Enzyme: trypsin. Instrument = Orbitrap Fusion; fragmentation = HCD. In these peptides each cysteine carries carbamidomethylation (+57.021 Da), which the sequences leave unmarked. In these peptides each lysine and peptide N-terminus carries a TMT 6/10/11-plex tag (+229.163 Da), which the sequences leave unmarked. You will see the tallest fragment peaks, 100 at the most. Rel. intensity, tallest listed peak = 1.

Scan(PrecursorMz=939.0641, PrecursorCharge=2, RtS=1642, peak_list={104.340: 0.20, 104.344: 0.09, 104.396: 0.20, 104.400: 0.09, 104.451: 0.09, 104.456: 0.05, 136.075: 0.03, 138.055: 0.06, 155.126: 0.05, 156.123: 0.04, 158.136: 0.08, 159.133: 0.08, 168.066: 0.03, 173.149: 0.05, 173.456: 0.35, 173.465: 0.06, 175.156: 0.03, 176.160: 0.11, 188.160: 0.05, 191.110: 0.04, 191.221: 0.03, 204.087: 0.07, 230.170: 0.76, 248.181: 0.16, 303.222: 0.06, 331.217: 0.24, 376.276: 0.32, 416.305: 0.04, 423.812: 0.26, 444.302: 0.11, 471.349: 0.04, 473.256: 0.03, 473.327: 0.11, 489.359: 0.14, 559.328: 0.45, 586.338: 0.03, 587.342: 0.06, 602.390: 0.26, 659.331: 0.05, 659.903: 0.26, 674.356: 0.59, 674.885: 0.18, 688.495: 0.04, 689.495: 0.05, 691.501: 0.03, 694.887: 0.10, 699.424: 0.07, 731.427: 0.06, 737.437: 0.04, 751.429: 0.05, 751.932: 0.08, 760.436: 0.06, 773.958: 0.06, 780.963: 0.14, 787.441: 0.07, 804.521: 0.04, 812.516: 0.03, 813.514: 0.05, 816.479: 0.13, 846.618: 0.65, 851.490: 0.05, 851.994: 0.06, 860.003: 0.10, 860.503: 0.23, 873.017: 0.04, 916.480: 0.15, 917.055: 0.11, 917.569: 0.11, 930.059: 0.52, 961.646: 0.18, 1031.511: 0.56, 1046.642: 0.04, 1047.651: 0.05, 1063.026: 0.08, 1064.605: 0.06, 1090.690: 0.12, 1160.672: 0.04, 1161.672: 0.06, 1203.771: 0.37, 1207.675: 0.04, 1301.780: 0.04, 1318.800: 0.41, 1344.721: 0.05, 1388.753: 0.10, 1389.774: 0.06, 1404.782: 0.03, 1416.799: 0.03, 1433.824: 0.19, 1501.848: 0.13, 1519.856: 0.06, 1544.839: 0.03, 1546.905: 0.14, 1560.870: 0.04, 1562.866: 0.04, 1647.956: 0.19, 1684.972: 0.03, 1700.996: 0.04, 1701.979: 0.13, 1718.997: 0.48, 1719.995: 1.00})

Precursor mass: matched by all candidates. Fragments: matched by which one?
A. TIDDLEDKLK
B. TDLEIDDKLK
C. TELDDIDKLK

Option A. The number of matched b and y ions is 22 for A, 16 for B and 13 for C.

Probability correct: 99%
Assignments: 230.17 intact tag | 846.62 y3 | 674.36 b4 | 1031.51 b7 | 930.06 parent-H2O²⁺ | 559.33 b3 | 1318.80 y7 | 1203.77 y6 | 376.28 y1 | 602.39 y6²⁺ | 659.90 y7²⁺ | 331.22 b1 | 1433.82 y8 | 961.65 y4 | 916.48 b6 | 1546.91 y9 | 489.36 y2 | 1501.85 b9 | 1090.69 y5 | 444.30 b2 | 694.89 b8²⁺ | 751.93 b9²⁺ iso1 | 787.44 b5 | 303.22 a1 | 773.96 y9²⁺ | 751.43 b9²⁺ | 416.31 a2 | 1301.78 y7-NH3 | 471.35 y2-H2O | 1416.80 y8-NH3